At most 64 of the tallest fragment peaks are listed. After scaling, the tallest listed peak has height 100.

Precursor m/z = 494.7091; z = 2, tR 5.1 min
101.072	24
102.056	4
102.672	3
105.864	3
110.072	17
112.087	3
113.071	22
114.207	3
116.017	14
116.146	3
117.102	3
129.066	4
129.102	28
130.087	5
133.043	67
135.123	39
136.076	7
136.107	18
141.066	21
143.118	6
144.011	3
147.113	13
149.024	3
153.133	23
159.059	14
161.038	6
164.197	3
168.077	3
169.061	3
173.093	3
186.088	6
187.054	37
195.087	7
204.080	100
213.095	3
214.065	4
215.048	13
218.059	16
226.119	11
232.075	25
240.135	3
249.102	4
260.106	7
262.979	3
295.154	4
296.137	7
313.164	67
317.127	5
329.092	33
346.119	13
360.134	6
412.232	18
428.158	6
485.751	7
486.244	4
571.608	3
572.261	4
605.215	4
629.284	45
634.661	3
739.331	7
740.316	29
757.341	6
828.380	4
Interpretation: C(cam)AQGC(cam)VC(cam)K(+6) - near certain
Formula: C30[13C]6H63N13O13S3; Monoisotopic mass: 987.4032 Da; Intensity explained: 61%; Residues whose order the peaks leave open: none
Fragment ions: immonium Q (101.072); a(1) (133.043); y(1)-H2O (135.123); y(1)-NH3 (136.107); y(1) (153.133); internal-QG (186.088); a(2) (204.080); b(2)-H2O (214.065); internal-GC(cam) (218.059); b(2) (232.075); internal-C(cam)V (260.106); y(2)-H2O (295.154); y(2)-NH3 (296.137); y(2) (313.164); internal-GC(cam)V (317.127); internal-QGC(cam) (346.119); b(3) (360.134); y(3) (412.232); y(4) (572.261); y(5) (629.284); y(6)-NH3 (740.316); y(6) (757.341); y(7) (828.380)

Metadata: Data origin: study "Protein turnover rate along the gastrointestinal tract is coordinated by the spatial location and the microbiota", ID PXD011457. Taxonomy: Mus musculus. Conditions of this sample: treatment: germ-free. The peptides come from proteins digested with trypsin. Fragmentation mode: HCD.